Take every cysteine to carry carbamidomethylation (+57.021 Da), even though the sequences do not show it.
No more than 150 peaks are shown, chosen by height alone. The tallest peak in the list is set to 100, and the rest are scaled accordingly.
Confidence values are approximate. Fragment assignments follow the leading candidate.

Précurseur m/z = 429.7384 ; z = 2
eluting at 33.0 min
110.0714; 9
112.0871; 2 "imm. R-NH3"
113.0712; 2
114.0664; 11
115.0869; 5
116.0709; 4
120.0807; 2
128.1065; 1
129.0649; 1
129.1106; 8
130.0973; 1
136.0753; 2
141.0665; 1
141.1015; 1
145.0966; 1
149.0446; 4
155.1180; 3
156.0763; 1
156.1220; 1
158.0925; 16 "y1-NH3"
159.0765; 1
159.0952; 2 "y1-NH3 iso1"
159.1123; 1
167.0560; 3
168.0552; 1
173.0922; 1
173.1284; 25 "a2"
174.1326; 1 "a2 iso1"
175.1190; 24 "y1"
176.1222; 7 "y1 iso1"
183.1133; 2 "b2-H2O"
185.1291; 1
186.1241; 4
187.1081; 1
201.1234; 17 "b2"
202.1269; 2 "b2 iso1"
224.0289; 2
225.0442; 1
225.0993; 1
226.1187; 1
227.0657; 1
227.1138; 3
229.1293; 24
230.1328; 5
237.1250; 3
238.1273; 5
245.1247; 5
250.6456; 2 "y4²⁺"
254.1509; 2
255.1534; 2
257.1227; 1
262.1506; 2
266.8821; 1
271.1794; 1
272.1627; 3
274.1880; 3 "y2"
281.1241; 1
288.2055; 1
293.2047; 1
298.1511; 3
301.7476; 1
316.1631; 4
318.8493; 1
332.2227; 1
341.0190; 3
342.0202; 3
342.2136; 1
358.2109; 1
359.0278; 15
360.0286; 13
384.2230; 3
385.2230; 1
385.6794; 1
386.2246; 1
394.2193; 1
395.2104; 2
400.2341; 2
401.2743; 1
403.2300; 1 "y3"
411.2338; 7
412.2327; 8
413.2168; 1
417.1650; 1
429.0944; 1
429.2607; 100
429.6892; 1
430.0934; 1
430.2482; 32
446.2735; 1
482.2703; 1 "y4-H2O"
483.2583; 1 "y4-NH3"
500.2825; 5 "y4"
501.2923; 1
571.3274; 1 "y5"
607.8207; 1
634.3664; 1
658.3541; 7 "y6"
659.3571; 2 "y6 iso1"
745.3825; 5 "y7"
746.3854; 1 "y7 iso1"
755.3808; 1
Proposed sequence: LSSAPEVR, probability 99%
Calculated monoisotopic mass: 857.4607 Da
Cleavage: one end was not made by the enzyme
Stretches of unproven order: none

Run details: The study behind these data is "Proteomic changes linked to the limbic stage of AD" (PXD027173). The origin of the sample is Homo sapiens. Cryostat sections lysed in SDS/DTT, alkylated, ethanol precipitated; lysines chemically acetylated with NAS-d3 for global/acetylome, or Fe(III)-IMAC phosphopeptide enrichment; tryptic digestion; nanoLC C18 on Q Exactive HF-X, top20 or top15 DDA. Digestion: trypsin. These are HCD spectra.